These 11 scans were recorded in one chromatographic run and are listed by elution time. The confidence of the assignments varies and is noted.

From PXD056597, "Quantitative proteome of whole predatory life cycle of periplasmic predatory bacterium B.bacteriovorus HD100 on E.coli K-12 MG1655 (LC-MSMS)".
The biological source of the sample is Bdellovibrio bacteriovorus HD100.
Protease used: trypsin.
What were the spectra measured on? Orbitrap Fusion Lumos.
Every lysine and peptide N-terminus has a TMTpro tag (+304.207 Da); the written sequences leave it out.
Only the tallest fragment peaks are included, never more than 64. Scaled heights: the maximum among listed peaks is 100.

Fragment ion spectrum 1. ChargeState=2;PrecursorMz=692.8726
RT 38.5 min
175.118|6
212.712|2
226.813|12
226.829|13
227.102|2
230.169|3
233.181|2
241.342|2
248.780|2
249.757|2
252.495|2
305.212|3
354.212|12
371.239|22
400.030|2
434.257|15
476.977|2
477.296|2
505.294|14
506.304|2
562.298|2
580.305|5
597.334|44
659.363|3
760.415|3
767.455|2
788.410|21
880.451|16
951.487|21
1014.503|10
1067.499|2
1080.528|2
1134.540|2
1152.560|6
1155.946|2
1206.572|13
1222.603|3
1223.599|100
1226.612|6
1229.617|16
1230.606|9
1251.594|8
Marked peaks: no assignments
Top hit: no confident match

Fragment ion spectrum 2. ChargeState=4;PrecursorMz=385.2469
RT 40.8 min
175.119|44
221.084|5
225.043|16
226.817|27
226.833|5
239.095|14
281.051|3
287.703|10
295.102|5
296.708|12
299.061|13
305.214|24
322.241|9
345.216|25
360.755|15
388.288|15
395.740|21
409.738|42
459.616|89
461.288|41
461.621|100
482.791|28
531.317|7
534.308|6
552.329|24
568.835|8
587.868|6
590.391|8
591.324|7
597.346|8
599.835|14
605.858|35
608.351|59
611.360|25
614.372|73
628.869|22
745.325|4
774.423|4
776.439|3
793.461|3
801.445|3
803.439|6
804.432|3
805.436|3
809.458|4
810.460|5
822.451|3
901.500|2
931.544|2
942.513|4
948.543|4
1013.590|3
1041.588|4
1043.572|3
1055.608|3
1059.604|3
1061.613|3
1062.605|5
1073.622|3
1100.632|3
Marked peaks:
175.12,y1
287.70,b2 2+
305.21,whole tag
345.22,b3 2+
360.76,y3 2+
409.74,b4 2+
482.79,y5 2+
552.33,y6-NH3 2+
590.39,y2-NH3
801.45,b4-NH3
931.54,b5
Top hit: IRDEIKR
Certainty: 0.75

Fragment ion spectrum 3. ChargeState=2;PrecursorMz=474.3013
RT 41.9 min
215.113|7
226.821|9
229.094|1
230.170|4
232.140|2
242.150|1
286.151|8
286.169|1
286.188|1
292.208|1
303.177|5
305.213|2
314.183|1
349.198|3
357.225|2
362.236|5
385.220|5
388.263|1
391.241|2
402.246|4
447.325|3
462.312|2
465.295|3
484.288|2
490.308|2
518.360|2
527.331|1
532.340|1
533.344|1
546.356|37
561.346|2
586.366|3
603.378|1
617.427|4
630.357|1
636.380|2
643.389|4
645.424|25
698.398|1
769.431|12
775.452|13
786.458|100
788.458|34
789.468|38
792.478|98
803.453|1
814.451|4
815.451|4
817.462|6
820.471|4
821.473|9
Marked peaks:
215.11,y2-NH3
232.14,y2
242.15,int AVA
286.15,y3-NH3
303.18,y3
305.21,whole tag
362.24,b1
385.22,y4-NH3
402.25,y4
447.33,a2
465.30,p-H2O 2+
518.36,a3
546.36,b3
586.37,y6
617.43,a4
645.42,b4
Top hit: GLAVAGR
Certainty: 0.30

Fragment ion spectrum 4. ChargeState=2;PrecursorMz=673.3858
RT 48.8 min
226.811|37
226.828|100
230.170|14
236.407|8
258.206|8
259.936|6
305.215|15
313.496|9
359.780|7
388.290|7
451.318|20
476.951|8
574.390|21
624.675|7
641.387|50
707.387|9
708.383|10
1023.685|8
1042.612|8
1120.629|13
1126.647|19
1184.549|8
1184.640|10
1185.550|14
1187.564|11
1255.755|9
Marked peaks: no assignments
Top hit: unassigned

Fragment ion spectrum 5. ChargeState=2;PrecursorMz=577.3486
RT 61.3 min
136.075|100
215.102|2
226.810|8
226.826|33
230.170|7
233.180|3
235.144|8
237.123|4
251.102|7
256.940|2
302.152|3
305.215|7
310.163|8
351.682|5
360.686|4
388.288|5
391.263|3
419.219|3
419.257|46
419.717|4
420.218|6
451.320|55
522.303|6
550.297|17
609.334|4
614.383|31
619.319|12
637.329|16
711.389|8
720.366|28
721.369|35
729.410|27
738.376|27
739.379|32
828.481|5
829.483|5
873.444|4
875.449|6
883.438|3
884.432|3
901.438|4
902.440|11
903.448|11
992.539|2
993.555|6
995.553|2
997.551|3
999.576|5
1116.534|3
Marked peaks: no assignments
Top hit: not identified
Some peaks fit a peptide that may have been co-isolated: NMSTYVDYK, 3+, precursor 576.98. Ions: y1 451.32, b2 550.30, y2 614.38, b3 637.33, y3 729.41, b4 738.38, y4 828.48, b5 901.44

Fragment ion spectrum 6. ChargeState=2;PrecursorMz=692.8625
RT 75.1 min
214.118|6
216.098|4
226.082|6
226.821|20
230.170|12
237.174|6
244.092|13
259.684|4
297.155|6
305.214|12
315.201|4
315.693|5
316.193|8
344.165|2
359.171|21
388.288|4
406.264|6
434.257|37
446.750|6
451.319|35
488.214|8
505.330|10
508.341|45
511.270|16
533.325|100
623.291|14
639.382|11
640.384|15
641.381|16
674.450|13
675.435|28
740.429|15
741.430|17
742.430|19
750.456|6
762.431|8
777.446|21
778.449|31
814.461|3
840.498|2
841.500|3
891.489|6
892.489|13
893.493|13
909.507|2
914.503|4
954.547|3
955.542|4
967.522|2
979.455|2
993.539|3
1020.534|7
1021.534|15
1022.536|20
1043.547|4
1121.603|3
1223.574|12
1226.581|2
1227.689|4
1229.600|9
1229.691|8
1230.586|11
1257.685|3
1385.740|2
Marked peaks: no assignments
Top hit: unidentified
Some peaks fit a peptide that may have been co-isolated: EVPFNEVNVTMGK, 3+, precursor 691.38. Ions: y1 451.32, y2 508.34, b2 533.33, y3 639.38, y4 740.43, b4 777.45, b5 891.49, b6 1020.53

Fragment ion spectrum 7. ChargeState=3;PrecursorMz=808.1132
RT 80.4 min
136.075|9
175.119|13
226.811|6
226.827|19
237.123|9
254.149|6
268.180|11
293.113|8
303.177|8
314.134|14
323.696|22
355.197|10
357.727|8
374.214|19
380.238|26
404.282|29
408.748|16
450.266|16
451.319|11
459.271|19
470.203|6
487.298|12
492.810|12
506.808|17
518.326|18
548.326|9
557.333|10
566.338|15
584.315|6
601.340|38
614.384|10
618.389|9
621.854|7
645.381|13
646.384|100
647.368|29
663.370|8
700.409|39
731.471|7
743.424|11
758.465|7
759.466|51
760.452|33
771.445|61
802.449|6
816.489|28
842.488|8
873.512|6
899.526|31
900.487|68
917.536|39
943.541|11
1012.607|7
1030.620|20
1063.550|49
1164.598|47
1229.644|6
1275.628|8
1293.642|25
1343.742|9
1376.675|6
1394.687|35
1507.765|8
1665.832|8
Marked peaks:
136.08,Imm-Y
404.28,b1
451.32,y1
614.38,y2
647.37,b3
743.42,y3
760.45,b4
842.49,y4
943.54,y5
1229.64,b8
Top hit: VQDIPWGELHTVEYK
Certainty: 0.90
Mods: only the fixed ones; Calculated mass: 2421.3189 Da; Matched intensity: 13%; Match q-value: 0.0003; Stretches of unproven order: Q2-D3, P5-E8, L9-H10
Looks chimeric with: VNQIGTLTETYEAVNLAQR, 3+, precursor 808.77. Ions: y1 175.12, y2 303.18, y3 374.21, y4 487.30, b2 518.33, y5 601.34, b3 646.38, y6 700.41, b4 759.47, y7 771.45, b5 816.49, y8 900.49, b6 917.54, b7 1030.62, y9 1063.55, y10 1164.60, y11 1293.64, y12 1394.69, y13 1507.77, y15 1665.83

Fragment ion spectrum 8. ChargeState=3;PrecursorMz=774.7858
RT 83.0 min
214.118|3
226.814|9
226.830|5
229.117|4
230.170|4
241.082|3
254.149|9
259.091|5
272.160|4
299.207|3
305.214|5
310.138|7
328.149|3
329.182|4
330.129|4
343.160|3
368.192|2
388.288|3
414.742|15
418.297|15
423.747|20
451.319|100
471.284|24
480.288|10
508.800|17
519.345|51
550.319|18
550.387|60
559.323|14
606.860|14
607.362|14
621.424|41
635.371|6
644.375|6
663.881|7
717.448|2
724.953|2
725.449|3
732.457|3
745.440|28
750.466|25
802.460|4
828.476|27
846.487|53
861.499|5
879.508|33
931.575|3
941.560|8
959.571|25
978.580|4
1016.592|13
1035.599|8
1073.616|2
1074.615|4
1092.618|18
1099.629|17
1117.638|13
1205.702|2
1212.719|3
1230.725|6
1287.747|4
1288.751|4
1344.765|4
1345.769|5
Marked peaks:
214.12,int GGV
229.12,int VE
241.08,int EE-H2O
254.15,int TIG-H2O
259.09,int EE
272.16,int TIG
305.21,whole tag
310.14,int TPE-H2O
328.15,int TPE
329.18,int GTLG
330.13,int EEA
343.16,int GGVE
418.30,b1
451.32,y1
519.35,b2
550.39,y2
621.42,y3
717.45,a4
732.46,y4-H2O
745.44,b4
750.47,y4
828.48,b5-H2O
846.49,b5
861.50,y5-H2O
879.51,y5
931.58,a6
941.56,b6-H2O
959.57,b6
978.58,y6
1016.59,b7
1035.60,y7
1074.62,y8-H2O
1092.62,y8
1099.63,b8-H2O
1117.64,b8
1205.70,y9
1212.72,b9-H2O
1230.73,b9
1287.75,b10
1288.75,y10-H2O
1344.77,b11
1345.77,y11-H2O
Top hit: LTPETIGTLGGVEEAVK
Certainty: 0.99
Mods: only the fixed ones; Calculated mass: 2321.3339 Da; Matched intensity: 76%; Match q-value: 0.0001; Stretches of unproven order: P3-E4

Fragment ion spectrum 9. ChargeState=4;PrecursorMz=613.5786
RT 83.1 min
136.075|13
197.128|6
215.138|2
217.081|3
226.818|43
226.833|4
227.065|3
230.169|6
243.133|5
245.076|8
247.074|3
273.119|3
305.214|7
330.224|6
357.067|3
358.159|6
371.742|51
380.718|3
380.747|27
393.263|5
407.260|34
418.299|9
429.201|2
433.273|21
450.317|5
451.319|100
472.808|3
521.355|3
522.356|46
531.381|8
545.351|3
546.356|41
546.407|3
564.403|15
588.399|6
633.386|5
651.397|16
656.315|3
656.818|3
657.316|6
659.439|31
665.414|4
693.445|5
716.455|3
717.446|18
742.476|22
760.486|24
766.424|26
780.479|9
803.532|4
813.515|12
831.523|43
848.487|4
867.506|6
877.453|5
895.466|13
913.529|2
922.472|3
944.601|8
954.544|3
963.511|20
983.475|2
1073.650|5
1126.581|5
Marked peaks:
136.08,Imm-Y
273.12,int TGN
305.21,whole tag
418.30,b1
451.32,y1
531.38,b2
564.40,y2
588.40,b3
693.45,y3
717.45,b4
780.48,y4
848.49,b5
867.51,y5
954.54,y6
963.51,b6
1126.58,b7
Top hit: LLGEMDYVTGNSSSELK
Certainty: 0.99
Mods: only the fixed ones; Calculated mass: 2450.2860 Da; Matched intensity: 28%; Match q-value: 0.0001; Stretches of unproven order: V8-N11

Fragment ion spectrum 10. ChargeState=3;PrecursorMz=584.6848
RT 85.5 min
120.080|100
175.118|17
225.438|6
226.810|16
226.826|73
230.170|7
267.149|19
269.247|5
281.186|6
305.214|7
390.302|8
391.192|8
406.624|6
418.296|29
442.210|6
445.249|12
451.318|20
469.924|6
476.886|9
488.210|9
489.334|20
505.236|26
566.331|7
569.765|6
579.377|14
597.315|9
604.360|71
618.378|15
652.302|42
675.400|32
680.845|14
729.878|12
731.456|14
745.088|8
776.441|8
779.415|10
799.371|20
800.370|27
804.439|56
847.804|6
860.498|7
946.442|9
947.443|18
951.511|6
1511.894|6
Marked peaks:
305.21,whole tag
390.30,a1
418.30,b1
451.32,y1
489.33,b2
579.38,y2
618.38,b3
731.46,b4
860.50,b5
Top hit: LAELEEALQK
Certainty: 0.95
Mods: only the fixed ones; Calculated mass: 1751.0326 Da; Matched intensity: 16%; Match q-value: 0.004; Stretches of unproven order: E6-L8
Looks chimeric with: LADAEFFFNTDR, 3+, precursor 583.96. Ions: y1 175.12, y3 391.19, y4 505.24, b3 604.36, y5 652.30, b4 675.40, y6 799.37, b5 804.44, y7 946.44, b6 951.51

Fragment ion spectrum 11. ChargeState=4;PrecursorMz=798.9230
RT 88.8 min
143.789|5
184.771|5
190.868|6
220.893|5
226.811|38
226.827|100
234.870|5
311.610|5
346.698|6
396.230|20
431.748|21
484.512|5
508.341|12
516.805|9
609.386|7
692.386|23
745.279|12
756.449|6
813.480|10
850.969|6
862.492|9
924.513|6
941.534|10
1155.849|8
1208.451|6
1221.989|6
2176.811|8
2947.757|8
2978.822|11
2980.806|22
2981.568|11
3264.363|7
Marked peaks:
508.34,y2
609.39,y3
692.39,b5
756.45,y4
813.48,y5
862.49,b7
924.51,y6-NH3
941.53,y6
Top hit: ATSAGVAVAASNGTWDFELVQGFTGK
Certainty: 0.90
Mods: only the fixed ones; Calculated mass: 3191.6748 Da; Matched intensity: 20%; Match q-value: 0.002; Stretches of unproven order: A1-G5, V6-A7, V8-V20, G25-K26